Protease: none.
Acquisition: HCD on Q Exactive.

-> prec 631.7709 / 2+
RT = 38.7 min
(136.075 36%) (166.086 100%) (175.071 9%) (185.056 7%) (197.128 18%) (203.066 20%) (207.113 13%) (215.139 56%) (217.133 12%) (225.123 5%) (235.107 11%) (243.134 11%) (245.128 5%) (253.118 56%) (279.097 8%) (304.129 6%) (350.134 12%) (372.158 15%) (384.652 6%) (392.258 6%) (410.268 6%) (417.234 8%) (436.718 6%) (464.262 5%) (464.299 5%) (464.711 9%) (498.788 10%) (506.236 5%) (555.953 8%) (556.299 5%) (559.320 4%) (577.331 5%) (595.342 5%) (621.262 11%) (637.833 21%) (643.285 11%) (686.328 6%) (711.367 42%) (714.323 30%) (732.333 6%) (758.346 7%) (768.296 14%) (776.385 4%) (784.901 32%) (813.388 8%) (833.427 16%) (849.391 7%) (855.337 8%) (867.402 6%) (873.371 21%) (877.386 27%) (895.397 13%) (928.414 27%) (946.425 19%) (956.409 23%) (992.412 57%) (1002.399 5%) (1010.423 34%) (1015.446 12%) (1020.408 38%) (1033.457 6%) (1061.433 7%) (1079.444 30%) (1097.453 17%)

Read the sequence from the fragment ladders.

The precursor, m/z 631.7709 with charge state 2+, has neutral mass 1261.527 Da.

For the y series, read from the C-terminus and start from water plus a proton (19.018):
y1 166.086: +147.068 = F
y2 253.118: +87.032 = S
y 758.346: +505.228 = an open gap
y 873.371: +115.025 = D
y 1020.408: +147.037 = M(+15.99)
What is left from the last y ion to MH+: 242.13 = a gap that fits E + L/I, or K + N (order open)

b ladder from the N-terminus, baseline proton = 1.007:
b2 243.134: +242.127 = a gap that fits E + L/I, or K + N (order open)
b 732.333: +489.199 = an open gap
b 895.397: +163.064 = Y
b 1010.423: +115.026 = D
b 1097.453: +87.030 = S
Mass difference, last b ion to MH+ minus H2O: 147.07 = F

Given the precursor mass, the b ion at 732.333 and the y ion at 758.346 break bonds that are 227.14 apart: a gap that fits A + R, or L/I + N, or Q + V (order open)

That gives [242.127 Da]M(ox)D[227.14 Da]YDSF; these steps do not settle the rest.

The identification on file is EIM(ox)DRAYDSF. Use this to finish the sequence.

Gap 242.127 -> EI (242.127)
Gap 227.14 -> RA (227.138)
The whole peptide comes to 1261.529 Da, against 1261.527 measured.

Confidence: confident
Fragment ions: {"136.075": "imm Y", "166.086": "y1", "175.071": "int DS-CO", "185.056": "int DS-H2O", "203.066": "int DS", "215.139": "a2", "225.123": "b2-H2O", "235.107": "y2-H2O", "243.134": "b2", "253.118": "y2", "279.097": "int YD", "350.134": "y3-H2O", "372.158": "b3-H2O", "506.236": "int DRAY", "643.285": "b5-H2O", "714.323": "b6-H2O", "732.333": "b6", "758.346": "y6", "867.402": "a7", "873.371": "y7", "877.386": "b7-H2O", "895.397": "b7", "946.425": "b8-CH4SO", "956.409": "y8-CH4SO", "992.412": "b8-H2O", "1002.399": "y8-H2O", "1010.423": "b8", "1020.408": "y8", "1033.457": "b9-CH4SO", "1079.444": "b9-H2O", "1097.453": "b9"}